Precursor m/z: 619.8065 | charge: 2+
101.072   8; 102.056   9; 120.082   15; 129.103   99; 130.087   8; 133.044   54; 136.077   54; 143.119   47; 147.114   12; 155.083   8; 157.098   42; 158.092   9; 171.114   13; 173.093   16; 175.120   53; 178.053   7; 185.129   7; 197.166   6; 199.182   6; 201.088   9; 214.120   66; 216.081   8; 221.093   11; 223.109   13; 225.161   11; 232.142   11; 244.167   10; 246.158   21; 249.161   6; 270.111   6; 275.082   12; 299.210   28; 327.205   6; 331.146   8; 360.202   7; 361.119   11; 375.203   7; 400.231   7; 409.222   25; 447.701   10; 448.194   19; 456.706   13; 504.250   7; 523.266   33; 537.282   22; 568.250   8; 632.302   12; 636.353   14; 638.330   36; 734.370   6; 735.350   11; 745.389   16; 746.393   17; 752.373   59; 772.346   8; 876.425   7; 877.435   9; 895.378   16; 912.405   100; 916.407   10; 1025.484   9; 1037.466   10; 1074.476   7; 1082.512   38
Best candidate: GVGLC(+57.02)NTQYAR
Conf.: firm
Chemical formula: C51H83N17O17S
Monoisotopic mass: 1237.5874 Da
Precursor mass error: +8.9 ppm
Bonds covered: 9 of 10
Protein match: Very long-chain specific acyl-CoA dehydrogenase, mitochondrial (ACADVL, P49748)
Position in protein: 152-162
Species: Homo sapiens
Observed mass: 1237.598 Da
Residues whose order the peaks leave open: G1-V2
Explained peaks:
101.072 imm(Q)
129.103 a2+
133.044 imm(C(cam))
136.077 imm(Y)
143.119 int GL-CO
157.098 b2+
158.092 y1-NH3+
171.114 int GL
175.120 y1+
214.120 b3+
246.158 y2+
275.082 int C(+57.02)N
299.210 a4+
327.205 b4+
331.146 int GLC(+57.02)
409.222 y3+
447.701 y7-H2O++
448.194 y7-NH3++
456.706 y7++
537.282 y4+
638.330 y5+
734.370 y6-H2O+
735.350 y6-NH3+
752.373 y6+
895.378 y7-NH3+
912.405 y7+
1025.484 y8+
1082.512 y9+

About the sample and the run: Sample origin: Homo sapiens. Experimental condition: method: Q Exactive, LC-MS/MS. Peptides were fragmented with HCD.